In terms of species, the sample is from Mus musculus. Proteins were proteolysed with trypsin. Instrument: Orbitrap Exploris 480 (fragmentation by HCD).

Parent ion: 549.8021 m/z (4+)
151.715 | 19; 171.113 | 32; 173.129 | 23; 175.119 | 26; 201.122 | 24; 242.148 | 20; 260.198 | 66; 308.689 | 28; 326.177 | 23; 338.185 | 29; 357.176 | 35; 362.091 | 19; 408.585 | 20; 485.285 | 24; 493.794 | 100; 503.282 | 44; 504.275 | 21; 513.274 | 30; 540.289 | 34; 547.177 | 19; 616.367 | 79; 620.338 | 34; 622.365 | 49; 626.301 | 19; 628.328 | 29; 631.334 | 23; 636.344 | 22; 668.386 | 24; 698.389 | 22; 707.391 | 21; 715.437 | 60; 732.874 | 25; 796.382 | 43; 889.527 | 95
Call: VTHLTEDLNKQTTVIQDLK [90%]
Modifications: none
Formula: C95H162N26O33
Error: -0.2 ppm
Explained intensity: 45%
Protein match: Early endosome antigen 1 (Eea1, Q8BL66)
Protein positions: 193-211
Order taken from the database: V1-T2, L4-D7, L8-T13, Q16-D17, L18-K19
Annotated peaks: 173.129 (a_2) | 201.122 (b_2) | 242.148 (IQ internal) | 260.198 (y_2) | 308.689 (y_5++) | 338.185 (b_3) | 357.176 (IQD internal) | 503.282 (y_4) | 616.367 (y_5) | 620.338 (y_16+++) | 631.334 (b_11-H2O++) | 715.437 (y_6) | 732.874 (b_13-NH3++) | 796.382 (b_7)